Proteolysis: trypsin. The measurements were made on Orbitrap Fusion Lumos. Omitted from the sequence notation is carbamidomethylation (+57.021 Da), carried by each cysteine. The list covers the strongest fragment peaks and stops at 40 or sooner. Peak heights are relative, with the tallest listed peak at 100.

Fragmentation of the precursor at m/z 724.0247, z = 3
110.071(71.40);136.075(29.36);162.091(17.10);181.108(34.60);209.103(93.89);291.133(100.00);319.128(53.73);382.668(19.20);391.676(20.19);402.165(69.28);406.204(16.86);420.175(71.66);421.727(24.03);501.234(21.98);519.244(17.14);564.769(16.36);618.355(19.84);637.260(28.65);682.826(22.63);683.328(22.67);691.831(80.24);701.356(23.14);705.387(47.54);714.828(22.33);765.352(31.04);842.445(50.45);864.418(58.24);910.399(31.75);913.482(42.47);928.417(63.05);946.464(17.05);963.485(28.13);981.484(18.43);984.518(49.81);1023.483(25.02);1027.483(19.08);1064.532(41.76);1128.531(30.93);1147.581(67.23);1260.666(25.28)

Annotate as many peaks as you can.
- 406.204: y4
- 618.355: y6
- 705.387: y7
- 842.445: y8
- 421.727: y8²⁺
- 913.482: y9
- 984.518: y10
- 1147.581: y11
- 1260.666: y12
- 981.484: y19²⁺
- 209.103: b2
- 391.676: b8²⁺
- 910.399: b9
- 1023.483: b10
- 382.668: b8-H2O²⁺
- 181.108: a2
- 110.071: immonium H
- 136.075: immonium Y

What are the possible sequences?
HAASAENTQLYAAHSVLSSGR
Probability: 99%
Not ruled out: none in contention

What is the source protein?
Por secretion system protein (CLI71_08115, A0A2A6EF27), residues 141 to 161; it is shared, with other genes numbering 9.

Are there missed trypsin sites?
Zero missed sites.

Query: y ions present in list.
y4, y6, y7, y8, y9, y10, y11, y12 and y19.